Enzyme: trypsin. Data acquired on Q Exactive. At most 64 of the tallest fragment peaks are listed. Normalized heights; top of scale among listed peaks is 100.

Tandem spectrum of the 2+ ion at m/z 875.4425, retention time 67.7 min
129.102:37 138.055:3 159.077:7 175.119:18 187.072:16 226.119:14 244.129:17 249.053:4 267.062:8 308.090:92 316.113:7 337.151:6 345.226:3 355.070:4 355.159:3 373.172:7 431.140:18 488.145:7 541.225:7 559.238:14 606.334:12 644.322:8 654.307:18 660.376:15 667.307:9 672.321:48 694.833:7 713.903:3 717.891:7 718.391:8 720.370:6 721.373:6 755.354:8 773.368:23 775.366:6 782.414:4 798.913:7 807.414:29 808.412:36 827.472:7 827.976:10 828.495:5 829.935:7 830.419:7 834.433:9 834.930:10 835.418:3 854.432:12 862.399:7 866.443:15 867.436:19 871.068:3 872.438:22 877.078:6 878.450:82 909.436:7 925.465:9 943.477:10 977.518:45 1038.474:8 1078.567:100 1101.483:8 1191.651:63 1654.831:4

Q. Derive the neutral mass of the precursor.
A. The neutral mass is 1748.870 Da, from (m/z − 1.00728) × 2.

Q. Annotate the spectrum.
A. 175.119 y1 | 345.226 y3 | 606.334 y5 | 807.414 y7 | 878.450 y8 | 977.518 y9 | 1078.567 y10 | 1191.651 y11 | 660.376 y12++ | 717.891 y13++ | 782.414 y14++ | 187.072 b2 | 316.113 b3 | 431.140 b4 | 559.238 b5 | 672.321 b6 | 773.368 b7 | 872.438 b8 | 943.477 b9 | 541.225 b5-H2O | 654.307 b6-H2O | 755.354 b7-H2O | 854.432 b8-H2O | 925.465 b9-H2O | 159.077 a2 | 644.322 a6 | 866.443 p-H2O++ | 244.129 internal DK | 355.159 internal EDK-H2O | 373.172 internal EDK | 718.391 y13++ iso1

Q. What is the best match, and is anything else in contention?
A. {"GEEDKLTVASNNFGLR": "firm"}

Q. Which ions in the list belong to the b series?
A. b2, b3, b4, b5, b6, b7, b8 and b9.

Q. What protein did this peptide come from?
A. Blood meal-induced serine protease inhibitor (A0A068EU07, Ixodes scapularis), residues 17 to 32; the same sequence is also encoded elsewhere (other genes: 1).